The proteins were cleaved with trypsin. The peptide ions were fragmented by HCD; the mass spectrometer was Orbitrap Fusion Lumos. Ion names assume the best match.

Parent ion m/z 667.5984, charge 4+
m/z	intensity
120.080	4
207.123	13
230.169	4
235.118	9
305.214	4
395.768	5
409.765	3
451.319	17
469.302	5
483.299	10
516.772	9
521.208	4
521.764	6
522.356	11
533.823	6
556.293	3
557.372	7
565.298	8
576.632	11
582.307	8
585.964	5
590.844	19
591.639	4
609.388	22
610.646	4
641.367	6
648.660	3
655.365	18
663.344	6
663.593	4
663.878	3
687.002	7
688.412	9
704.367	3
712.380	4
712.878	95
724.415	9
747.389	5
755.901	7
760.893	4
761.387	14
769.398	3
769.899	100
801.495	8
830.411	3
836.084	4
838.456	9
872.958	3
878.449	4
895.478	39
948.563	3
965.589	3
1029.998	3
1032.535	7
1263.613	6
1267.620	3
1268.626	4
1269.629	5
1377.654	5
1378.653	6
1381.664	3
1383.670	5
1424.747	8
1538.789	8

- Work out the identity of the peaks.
  451.319	y1 +K(+304.21)
522.356	y2 +A
609.388	y3 +S
724.415	y4 +D
838.456	y5 +N
895.478	y6 +G
1032.535	y7 +H
516.772	y7 2+
565.298	y8 2+ +P
409.765	b4 2+
965.589	b5 +F
483.299	b5 2+
533.823	b6 2+ +T
590.844	b7 2+ +N
655.365	b8 2+ +E
1424.747	b9 +D
712.878	b9 2+
1538.789	b10 +N
769.899	b10 2+
591.639	b12 3+ +PH
610.646	b13 3+ +G
648.660	b14 3+ +N
1029.998	b15 2+ +D
687.002	b15 3+
878.449	y6-NH3
556.293	y8-H2O 2+
557.372	b2-NH3
688.412	b3-NH3
801.495	b4-NH3
948.563	b5-NH3
704.367	b9-NH3 2+
760.893	b10-H2O 2+
761.387	b10-NH3 2+
663.344	precursor-NH3 4+
207.123	PH-CO internal
235.118	PH internal
521.208	PHGND internal
120.080	immonium F
305.214	cleaved tag
663.593	precursor-NH3 4+ isotope

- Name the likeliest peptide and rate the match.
  (+304.21)-RIMLFTNEDNPHGNDSAK(+304.21) (0.99)

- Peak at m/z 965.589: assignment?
  Identity of m/z 965.589: b5 - the first 5 residues (RIMLF), charge 1+.

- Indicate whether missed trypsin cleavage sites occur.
  1 skipped, after R1.

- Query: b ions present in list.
  b4, b5, b6, b7, b8, b9, b10, b12, b13, b14 and b15.

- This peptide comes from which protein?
  X-ray repair cross-complementing protein 6 (XRCC6, P12956), residues 165 to 182.